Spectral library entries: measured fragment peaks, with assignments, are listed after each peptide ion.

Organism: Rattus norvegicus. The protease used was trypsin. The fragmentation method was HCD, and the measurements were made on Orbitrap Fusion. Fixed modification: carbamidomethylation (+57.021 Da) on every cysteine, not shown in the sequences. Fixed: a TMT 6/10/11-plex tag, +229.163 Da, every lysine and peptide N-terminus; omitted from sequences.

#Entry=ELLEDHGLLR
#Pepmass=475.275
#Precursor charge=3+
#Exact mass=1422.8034
120.081; 11
136.076; 16
158.092; 12 "y1-NH3"
158.117; 6
173.149; 9
175.119; 39 "y1"
176.159; 8
225.098; 5 "internal DH-CO"
230.170; 100 "whole tag"
248.181; 8
253.093; 6 "internal DH"
271.176; 11 "y2-NH3"
273.212; 5
288.203; 8 "y2"
298.187; 16 "y5++"
301.207; 9
317.202; 24
317.218; 5
322.187; 5
331.218; 18 "a1"
338.182; 7
344.213; 7
345.197; 11
359.213; 46 "b1"
360.245; 6
374.224; 13
376.276; 61
388.240; 32
390.255; 23
400.239; 9
401.287; 10 "y3"
403.252; 10
418.250; 70
431.245; 26
431.283; 5
432.265; 4
444.302; 17 "a2"
445.260; 5
447.276; 61
457.261; 16
458.308; 67 "y4"
460.756; 5
469.760; 4
472.297; 60 "b2"
483.758; 9 "b6++"
487.308; 8
503.264; 5 "b7-H2O++"
512.269; 6 "b7++"
540.317; 5
544.330; 5
557.385; 6 "a3"
571.365; 4
585.381; 27 "b3"
595.367; 24 "y5"
598.340; 5
616.350; 6 "b9-H2O++"
651.319; 4
686.428; 4 "a4"
710.395; 8 "y6"
714.423; 13 "b4"
751.417; 6
779.412; 6
829.450; 32 "b5"
839.435; 6 "y7"
Assignment confidence: confident, 99%

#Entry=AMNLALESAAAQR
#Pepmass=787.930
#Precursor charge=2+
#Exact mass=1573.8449
157.133; 4 "internal LA-CO"
158.092; 8 "y1-NH3"
173.149; 4
175.119; 34 "y1"
176.160; 5
181.598; 7
185.128; 4 "internal LA"
186.153; 7
188.159; 9
200.103; 6 "internal AQ"
226.118; 4
228.134; 4 "internal NL"
230.113; 5 "internal SAA"
230.170; 100 "whole tag"
243.134; 4 "internal LE"
246.091; 6 "internal MN"
248.181; 8
252.098; 4
268.140; 7
269.124; 9
273.212; 30 "a1"
286.151; 14 "y2-NH3"
299.171; 6 "internal NLA"
301.151; 4 "internal SAAA"
301.207; 45 "b1"
303.178; 6 "y2"
312.155; 7
330.191; 4
340.162; 7
357.188; 6 "y3-NH3"
359.175; 7 "internal MNL"
365.710; 8
374.215; 5 "y3"
376.276; 7
404.253; 9 "a2"
422.252; 5
430.212; 5 "internal MNLA"
432.248; 23 "b2"
445.252; 7 "y4"
516.289; 7 "y5"
518.297; 9 "a3"
546.291; 53 "b3"
603.321; 27 "y6"
631.381; 16 "a4"
659.375; 41 "b4"
702.418; 5 "a5"
730.413; 65 "b5"
732.364; 6 "y7"
843.497; 19 "b6"
845.447; 9 "y8"
916.485; 19 "y9"
972.539; 16 "b7"
1029.568; 11 "y10"
1041.561; 5 "b8-H2O"
1059.570; 9 "b8"
1112.595; 4 "b9-H2O"
1126.583; 5 "y11-NH3"
1143.612; 11 "y11"
1201.646; 4 "b10"
1274.653; 9 "y12"
1345.691; 9
1416.726; 18
1419.736; 12
1420.734; 17
Assignment confidence: confident, 99%

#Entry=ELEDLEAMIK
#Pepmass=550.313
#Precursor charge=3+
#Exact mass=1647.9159
120.080; 1
172.115; 1
173.092; 1
175.089; 3
181.598; 3
183.112; 1
201.123; 3
217.136; 4
221.084; 3
225.042; 2
227.066; 1
230.170; 12 "whole tag"
243.133; 2 "internal LE"
248.180; 2
252.097; 1
263.105; 1
297.119; 1
301.207; 1
302.210; 2
331.218; 2 "a1"
331.254; 1
358.687; 1
359.213; 9 "b1"
359.249; 2 "y1-NH3"
360.159; 2
375.273; 2
376.276; 61 "y1"
386.262; 1
400.276; 1
402.281; 3
420.151; 1
444.301; 2 "a2"
472.297; 10 "b2"
488.357; 1
489.360; 49 "y2"
522.359; 1
546.341; 1
573.345; 2 "a3"
587.324; 3
601.339; 14 "b3"
618.366; 1
620.400; 21 "y3"
644.382; 3
676.378; 1
691.437; 15 "y4"
698.356; 3 "b4-H2O"
700.408; 2
715.365; 3
716.366; 100 "b4"
760.437; 4
773.430; 1
801.386; 1
801.456; 3 "a5"
811.441; 1 "b5-H2O"
820.480; 3 "y5"
828.448; 1
829.451; 33 "b5"
930.498; 5 "a6"
940.484; 1 "b6-H2O"
957.492; 1
958.493; 28 "b6"
1001.538; 1 "a7"
1029.530; 16 "b7"
1160.572; 1 "b8"
Assignment confidence: confident, 99%

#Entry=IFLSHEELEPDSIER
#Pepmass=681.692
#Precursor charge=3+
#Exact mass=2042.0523
120.081; 4 "imm F"
158.092; 5 "y1-NH3"
173.128; 7
175.119; 33 "y1"
179.093; 5
197.103; 6 "internal SH-CO"
209.092; 4
213.087; 11 "internal PD"
215.139; 5 "internal EL-CO"
225.098; 6 "internal SH"
230.170; 30 "whole tag"
239.114; 4 "internal HE-CO"
241.082; 4 "internal EE-H2O"
243.134; 5 "internal EL"
249.098; 5 "internal HE-H2O"
259.093; 6 "internal EE"
267.109; 8 "internal HE"
269.124; 7
282.108; 8 "internal PDS-H2O"
287.135; 7 "y2-NH3"
300.119; 18 "internal PDS"
304.162; 6 "y2"
315.259; 15 "a1"
343.255; 34 "b1"
367.198; 5
376.277; 6
378.141; 4
385.208; 6
391.250; 8
395.193; 4
400.255; 20
405.248; 18 "b5-H2O++"
411.151; 4
413.203; 5 "internal PDSI"
414.253; 30 "b5++"
462.328; 5 "a2"
464.777; 11
469.769; 4 "b6-H2O++"
478.774; 42 "b6++"
490.323; 54 "b2"
504.278; 63 "y4"
529.298; 6
534.291; 5 "b7-H2O++"
542.245; 4 "internal PDSIE"
543.295; 31 "b7++"
575.412; 9 "a3"
600.339; 4
603.407; 57 "b3"
619.304; 10 "y5"
660.428; 4
662.444; 11 "a4"
672.428; 40 "b4-H2O"
690.439; 100 "b4"
699.331; 8 "y6-NH3"
716.357; 58 "y6"
799.502; 4 "a5"
827.389; 5 "y7-H2O"
827.497; 6 "b5"
845.399; 12 "y7"
958.483; 16 "y8"
1069.514; 5 "y9-H2O"
1087.524; 13 "y9"
1198.555; 4 "y10-H2O"
1216.567; 10 "y10"
Assignment confidence: confident, 99%